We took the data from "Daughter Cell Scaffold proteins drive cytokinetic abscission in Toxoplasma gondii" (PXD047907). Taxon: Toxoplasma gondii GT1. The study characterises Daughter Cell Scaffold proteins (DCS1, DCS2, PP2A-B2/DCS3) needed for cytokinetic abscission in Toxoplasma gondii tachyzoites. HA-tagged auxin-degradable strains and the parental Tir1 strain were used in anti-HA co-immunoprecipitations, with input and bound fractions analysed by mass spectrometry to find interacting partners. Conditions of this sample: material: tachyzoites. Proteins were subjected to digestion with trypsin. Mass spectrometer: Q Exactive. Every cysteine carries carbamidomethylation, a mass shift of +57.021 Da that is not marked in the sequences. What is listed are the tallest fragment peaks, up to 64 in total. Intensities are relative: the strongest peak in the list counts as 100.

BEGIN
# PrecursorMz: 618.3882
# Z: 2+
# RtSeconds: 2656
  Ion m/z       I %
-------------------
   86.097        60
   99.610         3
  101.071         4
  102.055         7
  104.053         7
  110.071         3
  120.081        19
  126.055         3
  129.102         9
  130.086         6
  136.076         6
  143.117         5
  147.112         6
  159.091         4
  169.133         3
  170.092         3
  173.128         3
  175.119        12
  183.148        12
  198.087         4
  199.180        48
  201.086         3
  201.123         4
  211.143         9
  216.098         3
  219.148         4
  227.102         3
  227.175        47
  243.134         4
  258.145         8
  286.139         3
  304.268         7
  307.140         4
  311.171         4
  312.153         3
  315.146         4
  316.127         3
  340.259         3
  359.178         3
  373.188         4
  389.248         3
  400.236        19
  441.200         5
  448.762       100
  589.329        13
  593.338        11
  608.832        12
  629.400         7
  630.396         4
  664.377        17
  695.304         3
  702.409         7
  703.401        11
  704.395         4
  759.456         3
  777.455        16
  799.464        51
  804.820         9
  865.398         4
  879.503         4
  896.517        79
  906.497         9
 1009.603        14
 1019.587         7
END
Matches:
- LILPPIAETLR - 99%
PTMs: none
Elemental formula: C58H102N14O15
Theoretical neutral mass: 1234.7649 Da
Precursor error: -2.5 ppm
Explained intensity: 64%
Backbone bonds with an ion: 7 of 10
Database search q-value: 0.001
Protein match: Cullin family protein (TGGT1_316660, S7UL57)
Organism: Toxoplasma gondii
Residues the ladder does not order: A7-E8, T9-L10
Annotation: y1 = 175.119, y3 = 389.248, y5 = 589.329, y6 = 702.409, y7 = 799.464, y7^2 = 400.236, y8 = 896.517, y8^2 = 448.762, y9 = 1009.603, b2 = 227.175, b3 = 340.259, a2 = 199.180, int LP-CO = 183.148, int AE = 201.086, int LP = 211.143, immonium L/I = 86.097, immonium E = 102.055